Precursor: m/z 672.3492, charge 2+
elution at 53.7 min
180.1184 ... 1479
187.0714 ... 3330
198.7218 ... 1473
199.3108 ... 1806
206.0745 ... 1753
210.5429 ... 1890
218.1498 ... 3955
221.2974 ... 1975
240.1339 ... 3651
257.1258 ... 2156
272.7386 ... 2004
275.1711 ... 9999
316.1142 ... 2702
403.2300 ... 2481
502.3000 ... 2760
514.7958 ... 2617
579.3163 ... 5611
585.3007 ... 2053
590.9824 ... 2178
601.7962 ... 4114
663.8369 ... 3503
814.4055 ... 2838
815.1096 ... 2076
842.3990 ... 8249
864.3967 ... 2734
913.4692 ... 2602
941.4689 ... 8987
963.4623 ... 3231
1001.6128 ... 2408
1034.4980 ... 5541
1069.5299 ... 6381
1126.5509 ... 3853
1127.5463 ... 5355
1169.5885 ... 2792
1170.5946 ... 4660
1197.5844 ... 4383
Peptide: ADEIRQEVQGAK
Probability correct: 99%
Other possibilities: none
Modifications: none | Formula: C55H94N18O21 | Monoisotopic mass: 1342.6841 Da | Error: -0.2 ppm | Share of listed intensity explained: 67% | Bond coverage: 8 of 11 | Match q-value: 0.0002 | Protein match: OmpA family protein (CT1353, Q8KCR0) | Position in protein: 85-96 | Taxon: Chlorobaculum tepidum | Observed mass: 1342.684 Da | Termini: one end was not made by the enzyme | Stretches of unproven order: A1-D2, I4-R5, Q6-E7
Identified fragments: y3 275.1711; b8 941.4689; b7 842.3990; b9 1069.5299; y10²⁺ 579.3163; b10 M+1 1127.5463; b11 1197.5844; y2 218.1498; b10 1126.5509; parent-NH3²⁺ 663.8369; b2 187.0714; a7 814.4055; a11 1169.5885; y5 502.3000; b3 316.1142; y9²⁺ 514.7958; a8 913.4692; y4 403.2300; int(QGA) 257.1258; b5 585.3007

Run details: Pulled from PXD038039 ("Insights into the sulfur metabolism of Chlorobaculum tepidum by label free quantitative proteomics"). The sample was prepared from Chlorobaculum tepidum TLS. The proteins had been digested by trypsin. Which fragmentation method? HCD.